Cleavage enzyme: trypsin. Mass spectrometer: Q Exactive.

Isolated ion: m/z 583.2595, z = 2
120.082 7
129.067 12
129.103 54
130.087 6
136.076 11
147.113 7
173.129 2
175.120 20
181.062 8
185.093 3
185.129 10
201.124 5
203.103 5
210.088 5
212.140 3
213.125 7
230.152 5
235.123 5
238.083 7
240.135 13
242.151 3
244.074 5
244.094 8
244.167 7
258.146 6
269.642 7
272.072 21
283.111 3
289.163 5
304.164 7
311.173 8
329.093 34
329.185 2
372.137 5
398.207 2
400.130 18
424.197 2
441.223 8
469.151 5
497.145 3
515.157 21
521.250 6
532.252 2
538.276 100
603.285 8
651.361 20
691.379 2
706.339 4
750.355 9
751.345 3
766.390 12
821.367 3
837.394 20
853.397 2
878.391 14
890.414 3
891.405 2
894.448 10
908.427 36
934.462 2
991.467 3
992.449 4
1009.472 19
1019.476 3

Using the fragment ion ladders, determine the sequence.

For the precursor at m/z 583.2595 in charge state 2+, the neutral mass is 1164.504 Da.

The y series goes from the C-terminus, and its starting value is water plus a proton (19.018):
y1 175.120: +156.102 = R
y2 304.164: +129.044 = E
y3 441.223: +137.059 = H
y4 538.276: +97.053 = P
y5 651.361: +113.085 = L/I
y6 766.390: +115.029 = D
y(n) 894.448: +128.058 = perhaps Q, or A + G (order unknown)
MH+ exceeds the last y ion by 271.06, corresponding to unidentified residues

b-ion series, N-terminus onward, starting at 1.007 (a proton):
b(n) 272.072: +271.065 = unidentified residues
b(n) 329.093: +57.021 = G
b(n) 400.130: +71.037 = A
b(n) 515.157: +115.027 = D

So far the sequence reads [271.065 Da]GADLPHER, with masses in place of the unread parts. Any L could be I.

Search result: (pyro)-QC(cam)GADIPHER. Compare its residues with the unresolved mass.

Gap 271.065 -> (pyro)-QC(cam) (271.063)
The peptide's calculated mass is 1164.498 Da.

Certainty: very high
Assigned peaks: int(GA) 129.067, y1 175.120, a2 244.074, int(GAD) 244.094, b2 272.072, y2 304.164, b3 329.093, a4 372.137, b4 400.130, y3-NH3 424.197, y3 441.223, b5-H2O 497.145, b5 515.157, y4-NH3 521.250, y4 538.276, y5 651.361, y6 766.390, y8 894.448